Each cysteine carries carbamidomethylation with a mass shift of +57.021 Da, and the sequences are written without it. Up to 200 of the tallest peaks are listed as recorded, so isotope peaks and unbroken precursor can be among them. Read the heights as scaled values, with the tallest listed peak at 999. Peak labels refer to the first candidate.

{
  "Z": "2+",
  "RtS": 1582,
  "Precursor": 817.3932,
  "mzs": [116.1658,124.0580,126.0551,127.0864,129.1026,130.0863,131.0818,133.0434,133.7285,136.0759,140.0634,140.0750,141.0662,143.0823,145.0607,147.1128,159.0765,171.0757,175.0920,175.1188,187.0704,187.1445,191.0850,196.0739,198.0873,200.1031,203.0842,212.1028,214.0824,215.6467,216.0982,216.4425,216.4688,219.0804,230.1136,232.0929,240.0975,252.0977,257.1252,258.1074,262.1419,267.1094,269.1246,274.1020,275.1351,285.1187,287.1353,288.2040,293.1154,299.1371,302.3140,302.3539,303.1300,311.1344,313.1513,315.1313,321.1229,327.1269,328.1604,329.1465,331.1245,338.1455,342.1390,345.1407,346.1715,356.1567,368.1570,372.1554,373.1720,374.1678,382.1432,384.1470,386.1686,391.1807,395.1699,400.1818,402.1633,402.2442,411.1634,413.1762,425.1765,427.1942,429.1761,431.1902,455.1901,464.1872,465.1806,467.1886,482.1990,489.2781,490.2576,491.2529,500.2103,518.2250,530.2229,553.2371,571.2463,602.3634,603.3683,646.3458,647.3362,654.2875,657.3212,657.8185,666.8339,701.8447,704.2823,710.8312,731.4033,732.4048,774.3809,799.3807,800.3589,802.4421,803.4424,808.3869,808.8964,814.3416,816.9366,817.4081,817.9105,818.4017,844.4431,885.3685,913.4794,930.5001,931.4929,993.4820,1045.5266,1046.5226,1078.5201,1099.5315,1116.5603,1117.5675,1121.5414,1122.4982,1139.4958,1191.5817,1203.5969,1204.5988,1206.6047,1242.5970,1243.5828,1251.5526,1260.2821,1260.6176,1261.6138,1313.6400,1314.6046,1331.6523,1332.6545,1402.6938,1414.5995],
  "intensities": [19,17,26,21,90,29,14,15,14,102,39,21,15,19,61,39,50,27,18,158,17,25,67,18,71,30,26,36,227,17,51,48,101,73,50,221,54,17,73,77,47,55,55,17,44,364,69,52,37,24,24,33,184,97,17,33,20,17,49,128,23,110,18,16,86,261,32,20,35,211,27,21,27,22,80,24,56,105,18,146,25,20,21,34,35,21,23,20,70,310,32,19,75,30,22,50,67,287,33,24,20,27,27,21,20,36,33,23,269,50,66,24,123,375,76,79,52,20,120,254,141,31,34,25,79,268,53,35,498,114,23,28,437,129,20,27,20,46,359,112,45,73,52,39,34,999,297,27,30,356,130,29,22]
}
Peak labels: 175.1188 y1; 288.2040 y2; 402.2442 y3; 489.2781 y4; 602.3634 y5; 731.4033 y6; 802.4421 y7; 930.5001 y8; 1045.5266 y9; 1116.5603 y10; 1203.5969 y11; 1260.6176 y12; 1331.6523 y13; 1402.6938 y14; 701.8447 y14^2; 145.0607 b2; 232.0929 b3; 303.1300 b4; 374.1678 b5; 431.1902 b6; 518.2250 b7; 704.2823 b9; 913.4794 y8-NH3; 1099.5315 y10-NH3; 1242.5970 y12-H2O; 1243.5828 y12-NH3; 1313.6400 y13-H2O; 657.3212 y13-H2O^2; 214.0824 b3-H2O; 285.1187 b4-H2O; 356.1567 b5-H2O; 413.1762 b6-H2O; 500.2103 b7-H2O; 571.2463 b8-H2O; 814.3416 b10-H2O; 885.3685 b11-H2O; 275.1351 a4; 346.1715 a5; 808.3869 prec-H2O^2; 131.0818 int SA-CO; 141.0662 int SA-H2O; 143.0823 int AA; 159.0765 int SA; 187.0704 int AD; 198.0873 int GSA-H2O; 200.1031 int QA; 212.1028 int SAA-H2O; 216.0982 int GSA; 230.1136 int SAA; 274.1020 int SAD; 287.1353 int GSAA; 311.1344 int QAE-H2O; 315.1313 int ADQ; 329.1465 int QAE; 331.1245 int GSAD; 386.1686 int ADQA; 402.1633 int SADQ; 603.3683 y5+i; 657.8185 y13-H2O^2+i; 732.4048 y6+i; 803.4424 y7+i; 1046.5226 y9+i; 1117.5675 y10+i; 1204.5988 y11+i; 1261.6138 y12+i; 1332.6545 y13+i
Putative peptide: SGSAAGSADQAELSNLR
Conf.: very high
Modifications: none
Chemical formula: C64H108N22O28
Precursor error: +0.9 ppm
Intensity explained: 71%
Bonds covered: 15 of 16
Neutral mass: 1632.772 Da
Stretches of unproven order: S1-G2

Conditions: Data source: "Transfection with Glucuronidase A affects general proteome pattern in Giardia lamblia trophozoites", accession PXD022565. Organism: Giardia duodenalis assemblage B. Sample details: strain: WBC6; material: trophozoites; genotype: wild type (untransfected); medium: modified TYI-S-33. Protease used: trypsin. Instrument: Q Exactive HF (fragmentation by HCD).